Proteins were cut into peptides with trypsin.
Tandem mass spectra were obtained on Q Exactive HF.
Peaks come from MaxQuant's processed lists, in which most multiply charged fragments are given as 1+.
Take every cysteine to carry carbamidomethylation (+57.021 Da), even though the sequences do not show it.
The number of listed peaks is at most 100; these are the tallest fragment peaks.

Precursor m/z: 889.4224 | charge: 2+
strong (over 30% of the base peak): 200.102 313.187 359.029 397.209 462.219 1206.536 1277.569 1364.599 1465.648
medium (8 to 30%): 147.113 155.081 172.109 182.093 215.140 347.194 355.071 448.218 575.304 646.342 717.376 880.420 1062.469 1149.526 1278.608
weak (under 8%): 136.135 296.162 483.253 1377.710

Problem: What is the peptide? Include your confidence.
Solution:
  QAITSAGSGCQAALDAEK, 99%

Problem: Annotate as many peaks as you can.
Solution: {"1206.536": "y12", "1465.648": "y15", "200.102": "b2", "313.187": "b3", "1364.599": "y14", "462.219": "y4", "1277.569": "y13", "397.209": "b4-NH3", "172.109": "a2", "646.342": "y6", "182.093": "b2-H2O", "1149.526": "y11", "1062.469": "y10", "347.194": "y3", "880.420": "prec-H2O 2+", "575.304": "y5", "717.376": "y7", "147.113": "y1", "215.140": "int(IT)", "296.162": "b3-NH3", "483.253": "b5-H2O"}

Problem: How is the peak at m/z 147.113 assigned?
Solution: Ion: y1. m/z: 147.113. Corresponds to the last residue (K), charge 1+.

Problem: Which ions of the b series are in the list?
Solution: b2 and b3.